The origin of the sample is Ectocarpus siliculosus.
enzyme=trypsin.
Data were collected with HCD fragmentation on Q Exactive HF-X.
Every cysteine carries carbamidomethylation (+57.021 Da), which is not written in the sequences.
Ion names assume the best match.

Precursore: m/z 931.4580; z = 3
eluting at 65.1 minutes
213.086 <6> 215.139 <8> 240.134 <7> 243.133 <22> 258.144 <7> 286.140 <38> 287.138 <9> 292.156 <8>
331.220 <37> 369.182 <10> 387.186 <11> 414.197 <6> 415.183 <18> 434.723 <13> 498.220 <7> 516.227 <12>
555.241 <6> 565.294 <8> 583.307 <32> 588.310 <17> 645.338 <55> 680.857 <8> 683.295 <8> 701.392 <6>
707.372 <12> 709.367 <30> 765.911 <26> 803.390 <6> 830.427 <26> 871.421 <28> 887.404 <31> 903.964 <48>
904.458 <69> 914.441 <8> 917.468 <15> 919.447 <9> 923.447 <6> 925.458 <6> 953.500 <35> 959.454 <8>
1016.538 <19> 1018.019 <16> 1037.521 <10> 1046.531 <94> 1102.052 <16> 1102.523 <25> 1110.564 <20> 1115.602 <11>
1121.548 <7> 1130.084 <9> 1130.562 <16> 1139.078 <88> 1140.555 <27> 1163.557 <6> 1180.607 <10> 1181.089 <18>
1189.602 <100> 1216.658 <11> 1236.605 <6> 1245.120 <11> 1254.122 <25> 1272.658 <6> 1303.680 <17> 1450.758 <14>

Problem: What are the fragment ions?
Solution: [(1189.602, "y(23)²⁺"), (1046.531, "y(20)²⁺"), (1139.078, "y(22)²⁺"), (645.338, "y(12)²⁺"), (903.964, "y(17)²⁺"), (286.140, "b(3)"), (331.220, "y(2)"), (953.500, "y(18)²⁺"), (583.307, "y(4)"), (709.367, "y(14)²⁺"), (765.911, "y(15)²⁺"), (830.427, "y(16)²⁺"), (1254.122, "y(24)²⁺"), (243.133, "int LE"), (1110.564, "y(21)²⁺"), (1181.089, "y(23)-NH3²⁺"), (415.183, "b(4)"), (1018.019, "y(19)²⁺"), (1102.052, "y(21)-NH3²⁺"), (1130.562, "y(22)-NH3²⁺"), (434.723, "y(7)²⁺"), (516.227, "b(5)"), (1245.120, "y(24)-H2O²⁺"), (387.186, "a(4)"), (1037.521, "y(20)-H2O²⁺"), (683.295, "b(7)-H2O"), (215.139, "int LE-CO"), (680.857, "y(13)²⁺"), (292.156, "y(4)²⁺"), (565.294, "y(4)-H2O"), (498.220, "b(5)-H2O"), (258.144, "a(3)"), (555.241, "b(6)-H2O"), (925.458, "parent-H2O³⁺"), (414.197, "int QGEV")]

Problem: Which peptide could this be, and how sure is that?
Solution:
1. GDLETGQGEVFELGAPGPAVGLDHDRR | 99%

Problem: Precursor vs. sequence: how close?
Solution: From the calculated m/z, 931.4581, an error of -0.1 ppm follows.

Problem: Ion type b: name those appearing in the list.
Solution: b3, b4 and b5.

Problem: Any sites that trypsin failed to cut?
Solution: Missed after R26; count 1.

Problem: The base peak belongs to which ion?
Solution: m/z 1189.602 is labelled y(23)²⁺, which refers to the last 23 residues (TGQGEVFELGAPGPAVGLDHDRR), charge 2+.